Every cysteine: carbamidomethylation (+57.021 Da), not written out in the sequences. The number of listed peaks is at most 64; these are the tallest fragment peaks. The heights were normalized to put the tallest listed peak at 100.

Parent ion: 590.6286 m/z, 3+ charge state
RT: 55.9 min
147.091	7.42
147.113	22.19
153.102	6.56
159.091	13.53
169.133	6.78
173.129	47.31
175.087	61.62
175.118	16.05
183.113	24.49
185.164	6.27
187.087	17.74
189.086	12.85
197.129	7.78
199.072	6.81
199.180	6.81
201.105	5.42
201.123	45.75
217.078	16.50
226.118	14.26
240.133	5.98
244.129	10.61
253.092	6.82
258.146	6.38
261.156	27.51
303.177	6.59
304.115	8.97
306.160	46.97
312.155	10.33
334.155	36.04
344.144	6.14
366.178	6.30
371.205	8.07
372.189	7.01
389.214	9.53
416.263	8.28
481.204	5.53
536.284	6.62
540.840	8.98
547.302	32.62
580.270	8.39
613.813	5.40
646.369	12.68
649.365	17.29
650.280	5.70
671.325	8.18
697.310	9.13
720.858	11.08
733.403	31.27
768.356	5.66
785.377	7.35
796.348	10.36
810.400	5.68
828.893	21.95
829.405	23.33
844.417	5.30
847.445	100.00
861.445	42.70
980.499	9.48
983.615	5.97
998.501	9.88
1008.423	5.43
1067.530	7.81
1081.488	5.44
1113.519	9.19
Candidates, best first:
1. ISEVDLDHPDLFQNK (prob. 0.99)
Modifications: none; Precursor mass error: +0.4 ppm; Share of listed intensity explained: 39%; Backbone bonds with an ion: 13 of 14; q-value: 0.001; Protein: Secretogranin-2 (SCG2, P20616); Neutral mass: 1768.864 Da
Marked peaks:
147.091	7.42 unassigned
147.113	22.19 y(1)
153.102	6.56 unassigned
159.091	13.53 unassigned
169.133	6.78 unassigned
173.129	47.31 a(2)
175.087	61.62 unassigned
175.118	16.05 unassigned
183.113	24.49 b(2)-H2O
185.164	6.27 unassigned
187.087	17.74 unassigned
189.086	12.85 unassigned
197.129	7.78 unassigned
199.072	6.81 unassigned
199.180	6.81 unassigned
201.105	5.42 unassigned
201.123	45.75 b(2)
217.078	16.50 unassigned
226.118	14.26 unassigned
240.133	5.98 unassigned
244.129	10.61 y(2)-NH3
253.092	6.82 unassigned
258.146	6.38 unassigned
261.156	27.51 y(2)
303.177	6.59 unassigned
304.115	8.97 unassigned
306.160	46.97 unassigned
312.155	10.33 b(3)-H2O
334.155	36.04 unassigned
344.144	6.14 EVD internal
366.178	6.30 LDH internal
371.205	8.07 y(3)-H2O
372.189	7.01 y(3)-NH3
389.214	9.53 y(3)
416.263	8.28 unassigned
481.204	5.53 DLDH internal
536.284	6.62 y(4)
540.840	8.98 unassigned
547.302	32.62 unassigned
580.270	8.39 unassigned
613.813	5.40 y(10)++
646.369	12.68 unassigned
649.365	17.29 y(5)
650.280	5.70 unassigned
671.325	8.18 y(11)++
697.310	9.13 unassigned
720.858	11.08 y(12)++
733.403	31.27 unassigned
768.356	5.66 unassigned
785.377	7.35 y(13)++
796.348	10.36 unassigned
810.400	5.68 unassigned
828.893	21.95 y(14)++
829.405	23.33 unassigned
844.417	5.30 y(7)-NH3
847.445	100.00 unassigned
861.445	42.70 y(7)
980.499	9.48 y(8)-H2O
983.615	5.97 unassigned
998.501	9.88 y(8)
1008.423	5.43 unassigned
1067.530	7.81 unassigned
1081.488	5.44 unassigned
1113.519	9.19 y(9)

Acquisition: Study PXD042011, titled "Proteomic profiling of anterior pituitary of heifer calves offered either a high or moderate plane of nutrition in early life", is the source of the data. Sample from Bos taurus. Sample conditions: material: anterior pituitary; time: 21 weeks of age. The protease here was trypsin. Tandem mass spectra were obtained on Q Exactive HF by means of HCD fragmentation.